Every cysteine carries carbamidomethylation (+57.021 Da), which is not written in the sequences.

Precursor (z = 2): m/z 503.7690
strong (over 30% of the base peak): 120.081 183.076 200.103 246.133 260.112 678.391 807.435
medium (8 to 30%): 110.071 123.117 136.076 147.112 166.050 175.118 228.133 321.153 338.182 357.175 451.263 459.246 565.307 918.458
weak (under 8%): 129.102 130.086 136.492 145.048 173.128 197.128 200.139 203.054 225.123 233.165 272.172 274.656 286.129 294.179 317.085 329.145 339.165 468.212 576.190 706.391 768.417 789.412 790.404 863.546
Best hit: AQEINIYR
Chance of being right: 0.99
Modifications: none
Calculated mass: 1005.5243 Da
Precursor error: -0.9 ppm
From protein: Mitochondrial import inner membrane translocase subunit TIM44 (DASC09_059430, A0AAV5QV58)
Observed mass: 1005.523 Da
Marked peaks: 175.118 [y1 +R], 338.182 [y2 +Y], 451.263 [y3 +I], 565.307 [y4 +N], 678.391 [y5 +I], 807.435 [y6 +E], 200.103 [b2 +AQ], 329.145 [b3 +E], 321.153 [y2-17], 790.404 [y6-17], 918.458 [y7-17], 459.246 [y7-18^2], 183.076 [b2-17], 200.139 [IN-28 internal], 228.133 [IN internal], 339.165 [EIN-18 internal], 357.175 [EIN internal], 136.076 [Y immonium]

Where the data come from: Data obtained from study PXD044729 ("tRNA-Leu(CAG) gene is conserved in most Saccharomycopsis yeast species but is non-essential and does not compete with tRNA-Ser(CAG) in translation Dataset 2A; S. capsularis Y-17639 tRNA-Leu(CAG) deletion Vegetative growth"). Biological source: Saccharomycopsis capsularis. Recorded for this sample: strain: NRRL Y-17639; genotype: tRNA-Leu(CAG) deletion; material: cells; medium: YPD agar; time: 3 days vegetative growth. The protease here was trypsin. Source instrument: Q Exactive. Note that fragments of known charge are reported as if singly charged.